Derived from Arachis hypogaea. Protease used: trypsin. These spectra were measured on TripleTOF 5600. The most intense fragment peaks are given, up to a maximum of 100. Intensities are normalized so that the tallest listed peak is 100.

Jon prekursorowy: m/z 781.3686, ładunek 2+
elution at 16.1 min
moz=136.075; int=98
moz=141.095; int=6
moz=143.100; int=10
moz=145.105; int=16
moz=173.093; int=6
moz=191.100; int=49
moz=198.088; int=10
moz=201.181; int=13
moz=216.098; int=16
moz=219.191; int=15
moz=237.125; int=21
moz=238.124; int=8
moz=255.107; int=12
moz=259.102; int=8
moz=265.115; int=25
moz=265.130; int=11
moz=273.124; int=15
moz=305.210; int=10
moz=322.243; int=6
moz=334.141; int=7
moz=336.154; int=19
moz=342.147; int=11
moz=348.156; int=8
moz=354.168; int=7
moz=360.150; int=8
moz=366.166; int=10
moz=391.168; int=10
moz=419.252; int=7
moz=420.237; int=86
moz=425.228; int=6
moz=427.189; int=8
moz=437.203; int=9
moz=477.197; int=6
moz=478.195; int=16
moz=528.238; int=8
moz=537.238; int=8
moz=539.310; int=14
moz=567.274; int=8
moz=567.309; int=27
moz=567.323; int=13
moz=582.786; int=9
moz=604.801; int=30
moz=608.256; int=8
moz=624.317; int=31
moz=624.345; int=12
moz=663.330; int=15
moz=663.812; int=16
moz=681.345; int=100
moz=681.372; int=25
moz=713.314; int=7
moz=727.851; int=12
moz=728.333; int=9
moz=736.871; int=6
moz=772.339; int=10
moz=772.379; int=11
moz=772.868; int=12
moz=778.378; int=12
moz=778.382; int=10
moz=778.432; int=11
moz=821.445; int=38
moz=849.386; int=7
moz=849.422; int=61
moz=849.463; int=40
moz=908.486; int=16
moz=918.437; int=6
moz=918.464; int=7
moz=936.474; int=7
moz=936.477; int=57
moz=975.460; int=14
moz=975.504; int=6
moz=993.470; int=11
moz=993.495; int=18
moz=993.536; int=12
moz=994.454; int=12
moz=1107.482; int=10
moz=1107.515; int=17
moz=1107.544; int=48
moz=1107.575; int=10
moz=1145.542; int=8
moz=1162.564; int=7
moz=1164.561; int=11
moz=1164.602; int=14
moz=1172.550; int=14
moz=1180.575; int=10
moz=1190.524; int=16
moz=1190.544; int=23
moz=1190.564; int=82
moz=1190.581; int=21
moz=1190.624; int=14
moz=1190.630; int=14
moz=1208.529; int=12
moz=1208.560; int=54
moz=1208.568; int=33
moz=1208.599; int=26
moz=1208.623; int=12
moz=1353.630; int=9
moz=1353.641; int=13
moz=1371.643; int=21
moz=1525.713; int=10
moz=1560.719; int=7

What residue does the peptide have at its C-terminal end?
A (alanine).

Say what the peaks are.
imm. Y = 136.075; y2-H2O+ = 173.093; y2+ = 191.100; internal ASG-H2O = 198.088; internal ASG = 216.098; internal SGN = 259.102; y3-H2O+ = 336.154; internal TYT-H2O = 348.156; y3+ = 354.168; internal SGNT = 360.150; internal TYT = 366.166; b1+ = 420.237; y4-H2O+ = 437.203; internal PASGNT = 528.238; a2+ = 539.310; b2+ = 567.309; y6-H2O+ = 608.256; b3+ = 624.317; b4-H2O+ = 663.330; b4+ = 681.345; y7+ = 713.314; precursor-H2O++ = 772.379; precursor-NH3++ = 772.868; b7-H2O+ = 918.464; b7+ = 936.474; b8+ = 993.495; b9+ = 1107.544; b10-H2O+ = 1190.581; b10+ = 1208.599; b11-H2O+ = 1353.641; b11+ = 1371.643

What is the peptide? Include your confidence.
(itraq8)-DFGGPASGNTYTA - 0.99